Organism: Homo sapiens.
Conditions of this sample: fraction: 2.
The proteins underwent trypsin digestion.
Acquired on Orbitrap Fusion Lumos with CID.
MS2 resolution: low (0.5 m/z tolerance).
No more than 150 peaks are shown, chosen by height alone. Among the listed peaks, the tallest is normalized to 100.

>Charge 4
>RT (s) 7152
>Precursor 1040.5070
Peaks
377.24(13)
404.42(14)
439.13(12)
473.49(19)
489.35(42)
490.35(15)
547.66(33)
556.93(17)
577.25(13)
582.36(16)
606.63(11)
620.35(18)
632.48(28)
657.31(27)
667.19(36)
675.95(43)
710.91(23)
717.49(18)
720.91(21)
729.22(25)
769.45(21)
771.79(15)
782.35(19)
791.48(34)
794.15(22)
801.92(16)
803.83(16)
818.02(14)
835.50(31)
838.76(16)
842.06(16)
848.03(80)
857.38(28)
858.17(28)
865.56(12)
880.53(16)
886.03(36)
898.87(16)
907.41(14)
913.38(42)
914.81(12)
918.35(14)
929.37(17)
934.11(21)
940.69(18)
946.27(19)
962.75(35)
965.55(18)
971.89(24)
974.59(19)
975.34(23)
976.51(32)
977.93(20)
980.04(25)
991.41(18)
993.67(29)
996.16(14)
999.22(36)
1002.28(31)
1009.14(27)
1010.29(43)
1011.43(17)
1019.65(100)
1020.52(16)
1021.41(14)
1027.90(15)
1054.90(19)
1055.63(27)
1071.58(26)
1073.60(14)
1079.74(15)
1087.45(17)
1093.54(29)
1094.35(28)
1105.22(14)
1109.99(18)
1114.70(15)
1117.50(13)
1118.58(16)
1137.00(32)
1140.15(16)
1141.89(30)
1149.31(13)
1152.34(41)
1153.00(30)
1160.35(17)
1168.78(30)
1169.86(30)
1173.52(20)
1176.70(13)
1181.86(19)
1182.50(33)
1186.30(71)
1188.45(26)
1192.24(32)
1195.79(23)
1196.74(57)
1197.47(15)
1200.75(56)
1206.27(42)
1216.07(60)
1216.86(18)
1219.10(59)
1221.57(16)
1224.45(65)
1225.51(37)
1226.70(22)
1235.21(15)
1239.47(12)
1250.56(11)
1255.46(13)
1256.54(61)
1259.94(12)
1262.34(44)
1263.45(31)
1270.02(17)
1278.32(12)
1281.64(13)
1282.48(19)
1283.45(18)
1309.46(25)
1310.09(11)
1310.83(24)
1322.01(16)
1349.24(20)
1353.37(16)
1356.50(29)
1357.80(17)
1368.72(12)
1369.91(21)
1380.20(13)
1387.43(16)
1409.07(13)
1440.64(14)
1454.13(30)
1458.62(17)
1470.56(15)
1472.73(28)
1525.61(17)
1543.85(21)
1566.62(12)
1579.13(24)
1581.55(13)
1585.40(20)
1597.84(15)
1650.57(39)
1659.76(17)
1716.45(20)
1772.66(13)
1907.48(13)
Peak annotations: 489.35 is y2, 717.49 is y4, 976.51 is y15²⁺, 1152.34 is y18²⁺, 1195.79 is y19²⁺, 1224.45 is y20²⁺, 1309.46 is y22²⁺, 1093.54 is b8, 1281.64 is b10, 1368.72 is b11, 1010.29 is b18²⁺, 1168.78 is b21²⁺, 974.59 is y6-H2O, 490.35 is y2+i
Sequences that fit:
1. [TMT6plex]-YGSLNSLESTSSSGIGSYSTQMSGTDNPEQFEVLK[TMT6plex] [good, 90%]
Modified residues: a TMT 6/10/11-plex tag on the N-terminus and a TMT 6/10/11-plex tag on K35; Calculated mass: 4157.9993 Da; Share of listed intensity explained: 11%; Bond coverage: 12 of 34; Protein's organism: Homo sapiens